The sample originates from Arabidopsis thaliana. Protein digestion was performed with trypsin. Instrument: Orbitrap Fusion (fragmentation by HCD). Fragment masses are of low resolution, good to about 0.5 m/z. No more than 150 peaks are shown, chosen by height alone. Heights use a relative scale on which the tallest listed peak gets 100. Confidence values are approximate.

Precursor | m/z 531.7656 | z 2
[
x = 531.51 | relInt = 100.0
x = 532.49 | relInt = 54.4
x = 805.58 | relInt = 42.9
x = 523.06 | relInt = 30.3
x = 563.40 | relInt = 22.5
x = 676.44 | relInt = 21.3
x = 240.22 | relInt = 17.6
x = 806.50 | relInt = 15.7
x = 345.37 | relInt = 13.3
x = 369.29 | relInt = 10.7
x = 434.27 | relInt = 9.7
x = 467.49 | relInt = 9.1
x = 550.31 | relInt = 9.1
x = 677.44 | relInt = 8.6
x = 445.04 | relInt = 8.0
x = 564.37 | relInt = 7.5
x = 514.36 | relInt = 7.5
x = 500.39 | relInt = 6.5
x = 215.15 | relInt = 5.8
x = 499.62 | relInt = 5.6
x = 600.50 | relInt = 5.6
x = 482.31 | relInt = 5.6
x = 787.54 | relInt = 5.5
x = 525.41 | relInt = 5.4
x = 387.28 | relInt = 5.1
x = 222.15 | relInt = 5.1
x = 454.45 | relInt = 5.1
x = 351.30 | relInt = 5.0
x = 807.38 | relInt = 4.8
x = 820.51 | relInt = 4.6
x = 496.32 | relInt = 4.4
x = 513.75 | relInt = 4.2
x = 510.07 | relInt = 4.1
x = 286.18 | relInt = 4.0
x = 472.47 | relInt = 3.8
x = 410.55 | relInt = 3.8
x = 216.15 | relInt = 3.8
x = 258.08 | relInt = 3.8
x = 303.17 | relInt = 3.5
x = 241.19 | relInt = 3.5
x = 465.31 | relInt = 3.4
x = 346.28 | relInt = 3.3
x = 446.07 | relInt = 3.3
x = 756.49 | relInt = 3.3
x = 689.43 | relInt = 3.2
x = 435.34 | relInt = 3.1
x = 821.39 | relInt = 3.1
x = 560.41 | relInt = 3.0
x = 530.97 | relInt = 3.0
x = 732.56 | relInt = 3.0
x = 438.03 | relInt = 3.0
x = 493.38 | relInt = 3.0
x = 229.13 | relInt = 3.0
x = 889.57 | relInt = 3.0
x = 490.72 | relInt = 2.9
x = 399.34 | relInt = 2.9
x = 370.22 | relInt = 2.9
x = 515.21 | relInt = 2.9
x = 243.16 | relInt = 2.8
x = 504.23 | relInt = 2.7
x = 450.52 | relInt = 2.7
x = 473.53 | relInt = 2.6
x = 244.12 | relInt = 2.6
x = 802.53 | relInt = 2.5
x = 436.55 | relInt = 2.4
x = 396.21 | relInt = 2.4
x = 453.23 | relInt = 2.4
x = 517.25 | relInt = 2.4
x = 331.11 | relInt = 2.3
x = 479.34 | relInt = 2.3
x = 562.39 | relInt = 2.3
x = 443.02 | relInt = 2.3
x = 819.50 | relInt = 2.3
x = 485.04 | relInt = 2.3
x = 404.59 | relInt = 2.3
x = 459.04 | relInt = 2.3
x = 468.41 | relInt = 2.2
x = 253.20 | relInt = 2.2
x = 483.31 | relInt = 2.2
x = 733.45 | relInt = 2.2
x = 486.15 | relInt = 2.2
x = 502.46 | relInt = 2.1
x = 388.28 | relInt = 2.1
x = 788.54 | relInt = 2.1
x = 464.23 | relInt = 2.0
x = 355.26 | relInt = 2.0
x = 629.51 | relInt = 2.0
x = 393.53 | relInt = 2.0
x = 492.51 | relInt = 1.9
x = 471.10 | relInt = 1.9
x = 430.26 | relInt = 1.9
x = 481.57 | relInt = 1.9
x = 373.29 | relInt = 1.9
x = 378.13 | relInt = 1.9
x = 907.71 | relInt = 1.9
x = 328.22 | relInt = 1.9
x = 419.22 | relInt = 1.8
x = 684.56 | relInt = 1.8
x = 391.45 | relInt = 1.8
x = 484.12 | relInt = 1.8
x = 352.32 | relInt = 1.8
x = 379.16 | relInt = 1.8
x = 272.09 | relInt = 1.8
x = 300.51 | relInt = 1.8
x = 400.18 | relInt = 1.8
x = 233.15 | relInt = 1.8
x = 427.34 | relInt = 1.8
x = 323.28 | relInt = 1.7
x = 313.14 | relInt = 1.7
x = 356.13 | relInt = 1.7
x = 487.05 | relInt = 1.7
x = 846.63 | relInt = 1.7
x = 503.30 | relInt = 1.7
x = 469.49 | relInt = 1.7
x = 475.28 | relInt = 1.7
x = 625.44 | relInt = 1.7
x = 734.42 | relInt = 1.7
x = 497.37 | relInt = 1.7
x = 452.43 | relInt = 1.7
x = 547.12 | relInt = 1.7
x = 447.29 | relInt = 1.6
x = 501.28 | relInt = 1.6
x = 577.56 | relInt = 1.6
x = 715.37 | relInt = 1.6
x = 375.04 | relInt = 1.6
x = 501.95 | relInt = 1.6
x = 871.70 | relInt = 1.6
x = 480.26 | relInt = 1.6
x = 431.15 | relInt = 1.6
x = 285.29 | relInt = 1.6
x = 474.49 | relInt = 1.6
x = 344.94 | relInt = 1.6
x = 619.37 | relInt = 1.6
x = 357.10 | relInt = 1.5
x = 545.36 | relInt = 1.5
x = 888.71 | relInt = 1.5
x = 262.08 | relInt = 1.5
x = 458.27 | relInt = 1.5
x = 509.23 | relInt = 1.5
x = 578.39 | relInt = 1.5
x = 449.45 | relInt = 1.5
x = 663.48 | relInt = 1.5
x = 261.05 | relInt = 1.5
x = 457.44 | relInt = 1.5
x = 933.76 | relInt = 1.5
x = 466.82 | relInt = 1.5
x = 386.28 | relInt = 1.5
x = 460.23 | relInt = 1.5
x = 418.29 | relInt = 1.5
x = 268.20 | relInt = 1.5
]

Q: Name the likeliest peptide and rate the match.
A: EKEIEMQR
Reliability: very high
Not ruled out: none in contention

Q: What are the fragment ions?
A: b2-18 (240.22); y2 (303.17); b3-18 (369.29); b3 (387.28); y3 (434.27); y3 isotope (435.34); y7^2+ (467.49); b4-18 (482.31); b4 (500.39); b4 isotope (501.28); p-18^2+ (523.06); y4-18 (545.36); y4 (563.40); y4 isotope (564.37); y5 (676.44); y5 isotope (677.44); y6 (805.58); y6 isotope (806.50)

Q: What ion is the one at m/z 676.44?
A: m/z 676.44 is labelled y5, which refers to the last 5 residues (IEMQR), charge 1+.